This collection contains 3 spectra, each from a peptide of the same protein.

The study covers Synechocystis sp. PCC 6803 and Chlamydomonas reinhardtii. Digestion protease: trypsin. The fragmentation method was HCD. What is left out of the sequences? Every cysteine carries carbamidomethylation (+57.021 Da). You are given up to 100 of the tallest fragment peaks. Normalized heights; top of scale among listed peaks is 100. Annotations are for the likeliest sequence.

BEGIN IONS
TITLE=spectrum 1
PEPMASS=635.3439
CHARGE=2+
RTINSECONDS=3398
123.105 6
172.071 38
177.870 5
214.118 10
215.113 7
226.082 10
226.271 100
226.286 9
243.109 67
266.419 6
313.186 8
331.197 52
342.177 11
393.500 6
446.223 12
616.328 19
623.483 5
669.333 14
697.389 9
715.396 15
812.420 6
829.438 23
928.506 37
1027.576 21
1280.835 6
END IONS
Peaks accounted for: 331.197 (y3); 446.223 (y4); 616.328 (y6); 715.396 (y7); 829.438 (y8); 928.506 (y9); 1027.576 (y10); 172.071 (b2); 243.109 (b3); 342.177 (b4); 313.186 (y3-H2O); 697.389 (y7-H2O); 812.420 (y8-NH3); 226.082 (b3-NH3); 215.113 (a3); 214.118 (int VN)
Call: NGAVVNVGIDPSK [0.99]

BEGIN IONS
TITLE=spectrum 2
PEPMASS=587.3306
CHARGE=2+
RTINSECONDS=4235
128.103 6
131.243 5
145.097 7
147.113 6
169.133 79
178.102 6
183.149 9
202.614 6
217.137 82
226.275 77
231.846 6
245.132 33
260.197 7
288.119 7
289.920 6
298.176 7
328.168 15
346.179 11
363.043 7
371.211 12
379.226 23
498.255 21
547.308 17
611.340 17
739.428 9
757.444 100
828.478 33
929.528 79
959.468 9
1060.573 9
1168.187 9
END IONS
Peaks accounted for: 147.113 (y1); 260.197 (y2); 547.308 (y5); 757.444 (y7); 379.226 (y7^2); 828.478 (y8); 929.528 (y9); 1060.573 (y10); 245.132 (b2); 346.179 (b3); 739.428 (y7-H2O); 328.168 (b3-H2O); 217.137 (a2); 288.119 (int SAE); 298.176 (int PLS); 498.255 (int PLSAE); 611.340 (int PLSAEL)
Call: LMTAPLSAELK [0.99]

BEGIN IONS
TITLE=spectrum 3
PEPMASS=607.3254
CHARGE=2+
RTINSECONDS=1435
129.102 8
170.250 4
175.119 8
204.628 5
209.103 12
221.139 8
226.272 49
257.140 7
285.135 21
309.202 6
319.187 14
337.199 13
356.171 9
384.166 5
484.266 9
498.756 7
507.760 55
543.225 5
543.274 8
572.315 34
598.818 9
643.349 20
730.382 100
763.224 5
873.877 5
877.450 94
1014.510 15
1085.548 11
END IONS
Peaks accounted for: 175.119 (y1); 572.315 (y5); 643.349 (y6); 730.382 (y7); 877.450 (y8); 1014.510 (y9); 507.760 (y9^2); 1085.548 (y10); 543.274 (y10^2); 337.199 (b3); 484.266 (b4); 498.756 (y9-H2O^2); 319.187 (b3-H2O); 309.202 (a3); 598.818 (precursor-NH3^2); 209.103 (int AH); 257.140 (int HF-CO); 285.135 (int HF); 356.171 (int AHF)
Call: KAHFSAPSNVR [0.99]

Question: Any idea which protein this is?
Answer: Uncharacterized protein (CHLRE_01g040000v5, A8HMG7, Chlamydomonas reinhardtii).

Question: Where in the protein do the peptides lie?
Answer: KAHFSAPSNVR (16-26), LMTAPLSAELK (29-39), NGAVVNVGIDPSK (90-102).

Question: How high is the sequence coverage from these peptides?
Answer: Of 145 residues, they cover 35 (24%).